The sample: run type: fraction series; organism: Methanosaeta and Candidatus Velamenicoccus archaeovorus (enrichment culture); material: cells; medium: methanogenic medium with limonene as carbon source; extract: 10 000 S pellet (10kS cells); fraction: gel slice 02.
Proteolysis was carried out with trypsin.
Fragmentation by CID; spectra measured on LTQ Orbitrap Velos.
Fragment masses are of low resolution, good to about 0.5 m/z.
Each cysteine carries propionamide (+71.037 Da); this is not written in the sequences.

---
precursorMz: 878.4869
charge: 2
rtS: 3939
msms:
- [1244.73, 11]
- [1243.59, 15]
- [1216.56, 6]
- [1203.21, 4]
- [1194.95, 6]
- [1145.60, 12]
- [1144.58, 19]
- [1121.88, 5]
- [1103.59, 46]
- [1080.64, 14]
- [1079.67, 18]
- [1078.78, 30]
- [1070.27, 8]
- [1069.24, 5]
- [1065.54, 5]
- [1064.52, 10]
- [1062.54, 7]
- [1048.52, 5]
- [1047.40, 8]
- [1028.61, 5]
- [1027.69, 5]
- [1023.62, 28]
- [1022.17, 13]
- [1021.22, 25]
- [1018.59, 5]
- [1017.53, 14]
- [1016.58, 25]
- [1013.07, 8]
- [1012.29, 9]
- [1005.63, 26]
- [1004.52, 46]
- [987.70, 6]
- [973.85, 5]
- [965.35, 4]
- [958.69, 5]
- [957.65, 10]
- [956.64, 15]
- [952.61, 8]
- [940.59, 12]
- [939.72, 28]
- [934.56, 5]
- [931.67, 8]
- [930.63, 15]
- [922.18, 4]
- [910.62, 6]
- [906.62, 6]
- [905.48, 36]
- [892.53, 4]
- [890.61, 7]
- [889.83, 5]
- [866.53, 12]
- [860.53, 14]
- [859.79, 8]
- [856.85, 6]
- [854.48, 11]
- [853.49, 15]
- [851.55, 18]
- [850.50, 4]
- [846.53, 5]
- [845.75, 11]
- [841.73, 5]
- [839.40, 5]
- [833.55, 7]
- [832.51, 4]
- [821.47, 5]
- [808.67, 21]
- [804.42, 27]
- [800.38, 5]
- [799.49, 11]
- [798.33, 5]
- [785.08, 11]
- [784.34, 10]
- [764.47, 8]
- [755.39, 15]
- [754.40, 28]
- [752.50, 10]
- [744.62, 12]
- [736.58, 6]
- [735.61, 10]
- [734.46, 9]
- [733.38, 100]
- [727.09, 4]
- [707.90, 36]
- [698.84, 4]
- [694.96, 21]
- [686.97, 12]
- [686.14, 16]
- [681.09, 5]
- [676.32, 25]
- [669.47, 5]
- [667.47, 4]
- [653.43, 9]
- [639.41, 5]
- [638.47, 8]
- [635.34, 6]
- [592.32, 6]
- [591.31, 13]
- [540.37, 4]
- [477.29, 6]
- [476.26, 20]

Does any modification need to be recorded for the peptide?
Yes. Modification entry: oxidation on M13.

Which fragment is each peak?
m/z 676.32: y6
m/z 733.38: y7
m/z 804.42: y8
m/z 905.48: y9
m/z 1004.52: y10
m/z 1103.59: y11
m/z 707.90: y14^2
m/z 764.47: y15^2
m/z 540.37: b5
m/z 653.43: b6
m/z 752.50: b7
m/z 851.55: b8
m/z 952.61: b9
m/z 1023.62: b10
m/z 635.34: b6-H2O
m/z 833.55: b8-H2O
m/z 934.56: b9-H2O
m/z 1062.54: b11-H2O
m/z 906.62: y9+i

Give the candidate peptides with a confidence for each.
LDIPTIVVTAGPM(ox)LSGR [99%]